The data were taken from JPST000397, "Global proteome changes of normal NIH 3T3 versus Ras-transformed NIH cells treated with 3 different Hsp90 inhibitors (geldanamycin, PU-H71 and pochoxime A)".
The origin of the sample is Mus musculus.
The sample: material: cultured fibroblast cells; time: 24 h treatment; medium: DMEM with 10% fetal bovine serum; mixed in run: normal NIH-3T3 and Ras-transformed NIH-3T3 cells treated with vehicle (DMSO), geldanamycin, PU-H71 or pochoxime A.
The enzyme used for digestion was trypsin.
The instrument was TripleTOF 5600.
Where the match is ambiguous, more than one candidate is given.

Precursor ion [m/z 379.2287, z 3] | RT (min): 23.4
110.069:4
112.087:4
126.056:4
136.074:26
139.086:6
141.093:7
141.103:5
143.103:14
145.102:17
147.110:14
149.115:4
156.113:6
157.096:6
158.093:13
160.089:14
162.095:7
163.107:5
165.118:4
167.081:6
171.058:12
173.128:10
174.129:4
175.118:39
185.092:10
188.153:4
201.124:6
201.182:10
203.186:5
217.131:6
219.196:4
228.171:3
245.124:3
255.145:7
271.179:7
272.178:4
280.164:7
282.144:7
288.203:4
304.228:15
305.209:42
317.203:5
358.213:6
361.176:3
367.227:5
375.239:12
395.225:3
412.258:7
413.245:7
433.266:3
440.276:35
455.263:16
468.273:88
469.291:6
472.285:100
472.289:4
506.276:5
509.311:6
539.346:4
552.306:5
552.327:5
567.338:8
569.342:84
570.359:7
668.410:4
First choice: (+304.21)-YVPPSLR, probable or (+304.21)-YVPPSIR, outside chance
I/L variants: identical fragment masses.
Monoisotopic mass: 1134.6704 Da
Precursor error: -5.4 ppm
Intensity explained: 50%
Cleavages seen: 6 of 6
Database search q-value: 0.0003
Residues whose order the peaks leave open: none
Peak identities, taking the likeliest candidate:
110.069:4 (?)
112.087:4 (Imm-R-NH3)
126.056:4 (?)
136.074:26 (Imm-Y)
139.086:6 (?)
141.093:7 (?)
141.103:5 (?)
143.103:14 (?)
145.102:17 (?)
147.110:14 (?)
149.115:4 (?)
156.113:6 (?)
157.096:6 (int PS-CO)
158.093:13 (y_1-NH3)
160.089:14 (?)
162.095:7 (?)
163.107:5 (?)
165.118:4 (?)
167.081:6 (int PS-H2O)
171.058:12 (?)
173.128:10 (int SL-CO)
174.129:4 (?)
175.118:39 (y_1)
185.092:10 (int PS)
188.153:4 (?)
201.124:6 (int SL)
201.182:10 (?)
203.186:5 (?)
217.131:6 (?)
219.196:4 (?)
228.171:3 (?)
245.124:3 (?)
255.145:7 (?)
271.179:7 (y_2-NH3)
272.178:4 (?)
280.164:7 (?)
282.144:7 (int PPS)
288.203:4 (y_2)
304.228:15 (?)
305.209:42 (?)
317.203:5 (?)
358.213:6 (y_3-NH3)
361.176:3 (?)
367.227:5 (?)
375.239:12 (y_3)
395.225:3 (?)
412.258:7 (?)
413.245:7 (?)
433.266:3 (?)
440.276:35 (a_1)
455.263:16 (y_4-NH3)
468.273:88 (b_1)
469.291:6 (?)
472.285:100 (?)
472.289:4 (y_4)
506.276:5 (?)
509.311:6 (?)
539.346:4 (a_2)
552.306:5 (y_5-NH3)
552.327:5 (?)
567.338:8 (b_2)
569.342:84 (y_5)
570.359:7 (?)
668.410:4 (y_6)